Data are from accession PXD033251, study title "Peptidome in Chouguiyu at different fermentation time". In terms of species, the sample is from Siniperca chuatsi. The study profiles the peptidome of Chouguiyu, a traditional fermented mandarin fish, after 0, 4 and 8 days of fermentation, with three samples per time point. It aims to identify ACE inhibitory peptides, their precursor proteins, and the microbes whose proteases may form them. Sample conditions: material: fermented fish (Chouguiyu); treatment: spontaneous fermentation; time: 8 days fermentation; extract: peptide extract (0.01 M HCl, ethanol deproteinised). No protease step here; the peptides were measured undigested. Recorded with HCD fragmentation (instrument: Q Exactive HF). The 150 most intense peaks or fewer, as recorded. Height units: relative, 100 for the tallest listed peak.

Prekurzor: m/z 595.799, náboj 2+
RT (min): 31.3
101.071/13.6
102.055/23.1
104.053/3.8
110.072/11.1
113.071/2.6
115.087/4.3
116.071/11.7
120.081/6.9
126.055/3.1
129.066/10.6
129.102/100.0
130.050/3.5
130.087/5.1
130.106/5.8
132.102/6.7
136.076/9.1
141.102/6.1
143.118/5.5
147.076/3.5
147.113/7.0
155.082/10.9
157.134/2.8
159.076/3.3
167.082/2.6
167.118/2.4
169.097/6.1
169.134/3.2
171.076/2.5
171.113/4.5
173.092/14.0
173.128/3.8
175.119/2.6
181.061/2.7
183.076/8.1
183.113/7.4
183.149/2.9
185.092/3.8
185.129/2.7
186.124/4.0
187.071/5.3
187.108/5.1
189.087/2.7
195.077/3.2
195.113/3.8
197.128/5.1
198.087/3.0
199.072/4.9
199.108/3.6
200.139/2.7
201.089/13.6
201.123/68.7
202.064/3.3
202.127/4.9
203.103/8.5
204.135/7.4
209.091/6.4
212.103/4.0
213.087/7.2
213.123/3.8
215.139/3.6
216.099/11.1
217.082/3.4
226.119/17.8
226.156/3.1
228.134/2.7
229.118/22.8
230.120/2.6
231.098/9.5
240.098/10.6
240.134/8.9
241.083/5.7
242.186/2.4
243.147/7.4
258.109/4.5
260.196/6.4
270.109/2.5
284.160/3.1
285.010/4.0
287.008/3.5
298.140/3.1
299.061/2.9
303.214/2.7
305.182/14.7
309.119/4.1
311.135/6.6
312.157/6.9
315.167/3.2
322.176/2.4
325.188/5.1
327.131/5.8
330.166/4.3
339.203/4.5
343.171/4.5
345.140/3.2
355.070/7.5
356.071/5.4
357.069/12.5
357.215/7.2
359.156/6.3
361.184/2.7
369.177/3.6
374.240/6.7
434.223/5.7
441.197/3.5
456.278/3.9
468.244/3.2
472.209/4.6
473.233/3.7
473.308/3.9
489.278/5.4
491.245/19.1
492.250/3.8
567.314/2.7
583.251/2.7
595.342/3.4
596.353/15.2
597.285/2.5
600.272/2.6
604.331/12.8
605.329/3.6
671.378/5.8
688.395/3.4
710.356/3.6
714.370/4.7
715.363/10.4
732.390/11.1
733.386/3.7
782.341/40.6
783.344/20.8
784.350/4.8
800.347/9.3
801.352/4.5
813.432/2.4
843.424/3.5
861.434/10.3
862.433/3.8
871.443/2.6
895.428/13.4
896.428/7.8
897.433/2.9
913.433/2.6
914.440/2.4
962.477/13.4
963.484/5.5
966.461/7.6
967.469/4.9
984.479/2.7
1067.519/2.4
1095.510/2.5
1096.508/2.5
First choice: DLTEQIGETGK (0.99)
Molecular formula: C49H83N13O21 | Calculated monoisotopic mass: 1189.5826 Da | Explained intensity: 38% | Observed mass: 1189.583 Da | Stretches of unproven order: D1-L2
Assigned peaks:
101.071 → immonium Q
102.055 → immonium E
129.102 → y1-H2O
130.087 → y1-NH3
130.106 → y1-H2O+i
147.113 → y1
186.124 → y2-H2O
187.108 → y2-NH3
201.123 → a2
202.127 → a2+i
204.135 → y2
229.118 → b2
230.120 → b2+i
305.182 → y3
312.157 → b3-H2O
330.166 → b3
345.140 → internal GETG
359.156 → internal TEQ
434.223 → y4
441.197 → b4-H2O
473.233 → y5-H2O
491.245 → y5
492.250 → y5+i
604.331 → y6
605.329 → y6+i
715.363 → y7-NH3
732.390 → y7
843.424 → y8-H2O
861.434 → y8
862.433 → y8+i
962.477 → y9
963.484 → y9+i